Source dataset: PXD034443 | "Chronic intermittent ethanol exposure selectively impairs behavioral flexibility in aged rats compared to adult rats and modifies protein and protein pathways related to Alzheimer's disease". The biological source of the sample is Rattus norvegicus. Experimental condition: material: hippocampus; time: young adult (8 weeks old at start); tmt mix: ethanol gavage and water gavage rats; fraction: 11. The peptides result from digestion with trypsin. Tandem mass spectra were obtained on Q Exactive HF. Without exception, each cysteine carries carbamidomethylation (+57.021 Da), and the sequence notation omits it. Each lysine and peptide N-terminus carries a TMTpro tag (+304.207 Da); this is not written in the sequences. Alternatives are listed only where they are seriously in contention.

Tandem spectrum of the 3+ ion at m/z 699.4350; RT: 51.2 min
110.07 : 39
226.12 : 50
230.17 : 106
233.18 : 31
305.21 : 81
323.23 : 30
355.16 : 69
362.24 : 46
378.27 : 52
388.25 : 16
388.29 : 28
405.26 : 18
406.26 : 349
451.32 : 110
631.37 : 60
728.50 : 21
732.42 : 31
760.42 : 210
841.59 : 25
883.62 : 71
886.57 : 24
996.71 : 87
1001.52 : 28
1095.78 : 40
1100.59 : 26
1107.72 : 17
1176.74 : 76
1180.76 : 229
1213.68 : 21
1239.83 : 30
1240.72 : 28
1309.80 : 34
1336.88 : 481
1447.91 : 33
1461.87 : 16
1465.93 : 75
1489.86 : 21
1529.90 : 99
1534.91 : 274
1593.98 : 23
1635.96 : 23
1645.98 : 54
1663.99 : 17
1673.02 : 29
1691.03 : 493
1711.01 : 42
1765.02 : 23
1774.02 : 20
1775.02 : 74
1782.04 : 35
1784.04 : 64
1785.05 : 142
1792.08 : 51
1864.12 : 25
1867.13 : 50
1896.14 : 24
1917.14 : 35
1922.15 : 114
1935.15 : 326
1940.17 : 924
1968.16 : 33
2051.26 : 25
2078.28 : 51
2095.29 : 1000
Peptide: TPQEPGSVLKK (almost certain)
Mods: only the fixed ones; Molecular formula: C76[13C]21H165N17[15N]6O26; Calculated monoisotopic mass: 2095.2823 Da; Mass error: +0.4 ppm; Protein match: Guanine nucleotide-binding protein-like 1 (Gnl1, Q6MG06); Residues: 263-273; Precursor neutral mass: 2095.283 Da
Assigned peaks: 451.32 y1 +K; 883.62 y2 +K; 996.71 y3 +L; 1095.78 y4 +V; 1239.83 y6 +GS; 1336.88 y7 +P; 1465.93 y8 +E; 1593.98 y9 +Q; 1691.03 y10 +P; 406.26 b1 +T; 631.37 b3 +PQ; 760.42 b4 +E; 1001.52 b7 +PGS; 1100.59 b8 +V; 1213.68 b9 +L; 1645.98 b10 +K; 1447.91 y8-H2O; 1673.02 y10-H2O; 378.27 a1; 732.42 a4; 355.16 int. PQE; 886.57 int. PGSVLK; 305.21 intact tag